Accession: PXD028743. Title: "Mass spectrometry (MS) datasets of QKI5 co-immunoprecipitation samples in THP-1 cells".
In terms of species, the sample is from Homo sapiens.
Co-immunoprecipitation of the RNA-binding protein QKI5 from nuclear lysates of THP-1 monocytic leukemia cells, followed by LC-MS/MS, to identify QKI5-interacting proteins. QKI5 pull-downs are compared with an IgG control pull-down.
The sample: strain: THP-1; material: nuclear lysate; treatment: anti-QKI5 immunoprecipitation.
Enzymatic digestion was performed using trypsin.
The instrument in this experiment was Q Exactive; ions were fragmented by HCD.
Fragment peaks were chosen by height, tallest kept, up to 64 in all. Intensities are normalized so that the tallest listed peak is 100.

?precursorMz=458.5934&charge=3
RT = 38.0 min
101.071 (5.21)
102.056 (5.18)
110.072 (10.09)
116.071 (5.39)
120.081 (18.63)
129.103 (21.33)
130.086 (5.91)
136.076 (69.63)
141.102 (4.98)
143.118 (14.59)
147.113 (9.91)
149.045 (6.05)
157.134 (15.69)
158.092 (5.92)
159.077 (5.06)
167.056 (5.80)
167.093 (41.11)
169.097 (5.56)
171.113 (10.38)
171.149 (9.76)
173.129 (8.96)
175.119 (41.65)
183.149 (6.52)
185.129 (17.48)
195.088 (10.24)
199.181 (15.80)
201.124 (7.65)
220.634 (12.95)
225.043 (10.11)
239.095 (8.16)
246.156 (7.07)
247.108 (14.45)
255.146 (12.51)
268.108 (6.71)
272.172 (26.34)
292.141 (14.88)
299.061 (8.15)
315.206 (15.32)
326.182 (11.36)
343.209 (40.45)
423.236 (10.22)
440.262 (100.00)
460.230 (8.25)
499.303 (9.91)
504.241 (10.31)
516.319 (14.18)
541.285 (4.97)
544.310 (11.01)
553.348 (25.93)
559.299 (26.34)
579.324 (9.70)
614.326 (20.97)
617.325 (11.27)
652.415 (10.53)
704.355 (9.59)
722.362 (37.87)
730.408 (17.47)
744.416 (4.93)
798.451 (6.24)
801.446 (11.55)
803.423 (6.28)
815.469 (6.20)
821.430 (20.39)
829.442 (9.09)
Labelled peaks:
175.119	y1 +R
246.156	y2 +A
343.209	y3 +P
440.262	y4 +P
220.634	y4++
553.348	y5 +L
652.415	y6 +V
292.141	b2 +H(cam)P
460.230	b4 +PA
559.299	b5 +V
722.362	b6 +Y
821.430	b7 +V
158.092	y1-NH3
326.182	y3-NH3
423.236	y4-NH3
798.451	y7-NH3
541.285	b5-H2O
704.355	b6-H2O
803.423	b7-H2O
167.093	a1
141.102	internal PA-CO
143.118	internal AV-CO
169.097	internal PA
171.113	internal AV
110.072	Imm-H
136.076	Imm-Y
Best match: H(cam)PPAVYVLPPAR (uncertain) / (cam)-HPPAVYVLPPAR (outside chance)
Too few site-determining ions to place the modification firmly.